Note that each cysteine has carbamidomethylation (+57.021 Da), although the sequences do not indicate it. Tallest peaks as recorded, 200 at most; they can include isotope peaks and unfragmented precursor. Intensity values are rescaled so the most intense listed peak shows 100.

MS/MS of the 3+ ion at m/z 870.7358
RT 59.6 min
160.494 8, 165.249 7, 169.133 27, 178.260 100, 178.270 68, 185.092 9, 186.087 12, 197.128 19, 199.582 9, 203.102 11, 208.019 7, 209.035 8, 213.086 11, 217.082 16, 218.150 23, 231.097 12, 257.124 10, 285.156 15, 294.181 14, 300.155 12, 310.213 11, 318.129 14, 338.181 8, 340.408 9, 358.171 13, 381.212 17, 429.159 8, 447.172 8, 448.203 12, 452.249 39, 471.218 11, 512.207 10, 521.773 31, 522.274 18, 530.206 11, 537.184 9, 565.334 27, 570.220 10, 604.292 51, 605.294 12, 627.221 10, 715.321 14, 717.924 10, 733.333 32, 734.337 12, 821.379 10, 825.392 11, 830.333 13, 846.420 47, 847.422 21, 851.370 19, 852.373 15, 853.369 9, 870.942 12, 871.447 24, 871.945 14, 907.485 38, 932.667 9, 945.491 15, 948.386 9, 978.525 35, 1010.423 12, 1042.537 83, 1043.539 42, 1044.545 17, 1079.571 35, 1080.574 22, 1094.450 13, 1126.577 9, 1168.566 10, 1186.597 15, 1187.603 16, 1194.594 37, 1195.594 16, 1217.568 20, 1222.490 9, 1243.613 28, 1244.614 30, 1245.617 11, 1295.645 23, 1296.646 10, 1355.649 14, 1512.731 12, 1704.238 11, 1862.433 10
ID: LGNADDFNYTQQGGSPVIEGVDDAK 0.99
PTMs: none
Calculated mass: 2609.1882 Da
Precursor mass error: -1.0 ppm
Matched intensity: 40%
Backbone bonds with an ion: 12 of 24
Observed mass: 2609.186 Da
Fragment annotation:
y10: 1042.537
y6: 604.292
y8: 846.420
y10 isotope: 1043.539
y7: 733.333
y10^2+: 521.773
y13 isotope: 1244.614
y13: 1243.613
y2: 218.150
y8 isotope: 847.422
y10^2+ isotope: 522.274
y10 2nd isotope: 1044.545
y12 isotope: 1187.603
y9: 945.491
y12: 1186.597
b3: 285.156
y7-H2O: 715.321
y7-H2O^2+: 358.171
b8-NH3: 830.333
b10-NH3: 1094.450
int IEG: 300.155
y4: 448.203
y6 isotope: 605.294
b9: 1010.423
y7 isotope: 734.337
int PVI: 310.213
y13 2nd isotope: 1245.617
b5: 471.218
b11-NH3: 1222.490
b4-H2O: 338.181
Looks chimeric with: ETTDTDTADQVIASFK (2+, m/z 871.41): b2 231.097, y2 294.181, y3 381.212, b4 447.172, y4 452.249, y5 565.334, y8 907.485, y9 978.525, y10 1079.571, y11 1194.594, y12 1295.645

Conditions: Conditions of this sample: organism: Papio (baboon). Digestion enzyme: trypsin. Fragmentation was carried out by HCD, with Orbitrap Fusion Lumos as the instrument.